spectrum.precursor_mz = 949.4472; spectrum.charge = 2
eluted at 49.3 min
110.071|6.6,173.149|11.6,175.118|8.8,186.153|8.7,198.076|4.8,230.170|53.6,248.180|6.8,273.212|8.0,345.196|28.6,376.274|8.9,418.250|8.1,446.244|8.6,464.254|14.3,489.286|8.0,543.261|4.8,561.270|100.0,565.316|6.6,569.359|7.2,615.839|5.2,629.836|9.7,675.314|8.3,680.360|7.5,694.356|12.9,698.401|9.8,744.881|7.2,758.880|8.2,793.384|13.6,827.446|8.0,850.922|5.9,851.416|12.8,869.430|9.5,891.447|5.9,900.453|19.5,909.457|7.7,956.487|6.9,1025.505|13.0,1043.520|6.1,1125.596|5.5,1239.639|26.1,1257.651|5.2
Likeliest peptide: [+229.1629]-DTDGGPK[+229.1629]EEES[+79.9663]PV
Confidence: high, 99%
Next best: -
PTMs: a TMT 6/10/11-plex tag on the N-terminus, a TMT 6/10/11-plex tag on K7 and phosphorylation on S11
Matched intensity: 62%
Bond coverage: 8 of 12
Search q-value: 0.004
Organism: Homo sapiens
Order not fixed by the main ion series: P6-K7, S11-V13
Ions assigned:
345.196 → b1
446.244 → b2
561.270 → b3
675.314 → b5
565.316 → b7²⁺
629.836 → b8²⁺
694.356 → b9²⁺
758.880 → b10²⁺
1125.596 → y8-H3PO4
1239.639 → y10-H3PO4
543.261 → b3-H2O
793.384 → b11-H3PO4²⁺
418.250 → a2
900.453 → precursor-H3PO4²⁺
569.359 → GGPK[+229.1629] internal
230.170 → intact tag

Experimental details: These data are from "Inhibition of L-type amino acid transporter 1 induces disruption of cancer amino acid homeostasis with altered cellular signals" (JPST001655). Origin (species): Homo sapiens. Protein digestion was performed with trypsin. What were the spectra measured on? Q Exactive.